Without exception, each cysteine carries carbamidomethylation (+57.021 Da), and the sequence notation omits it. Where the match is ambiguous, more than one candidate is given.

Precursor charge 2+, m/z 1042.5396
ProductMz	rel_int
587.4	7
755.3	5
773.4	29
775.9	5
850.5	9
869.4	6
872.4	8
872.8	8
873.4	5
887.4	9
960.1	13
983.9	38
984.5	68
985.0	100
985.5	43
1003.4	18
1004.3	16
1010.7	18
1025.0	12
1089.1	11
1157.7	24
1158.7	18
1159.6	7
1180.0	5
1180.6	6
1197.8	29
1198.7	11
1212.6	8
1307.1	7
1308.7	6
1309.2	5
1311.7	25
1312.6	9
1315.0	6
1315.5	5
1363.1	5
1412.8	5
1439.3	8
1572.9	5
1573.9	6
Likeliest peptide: [Delta:H(2)C(2)]-AAM[Oxidation]LDQTNPEVVSVLNNVK 35% or something else 65%
Measured neutral mass: 2083.065 Da
Ion assignments: [(587.4, "y5"), (872.4, "y8 +VSV"), (1197.8, "y11 +PEV"), (1412.8, "y13 +TN"), (887.4, "b8"), (984.5, "b9 +P"), (1212.6, "b11 +EV"), (985.0, "y18-H2O^2+"), (755.3, "b7-H2O"), (869.4, "b8-H2O"), (773.4, "y7 or b7"), (1311.7, "b12 or y12"), (1198.7, "y11 iso1")]

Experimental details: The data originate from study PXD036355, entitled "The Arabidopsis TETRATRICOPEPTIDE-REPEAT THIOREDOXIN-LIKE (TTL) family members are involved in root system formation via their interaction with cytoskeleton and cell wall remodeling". Material from Arabidopsis thaliana was analysed. The protease used was trypsin. Run on Orbitrap Fusion. Fragment masses are of low resolution, good to about 0.5 m/z.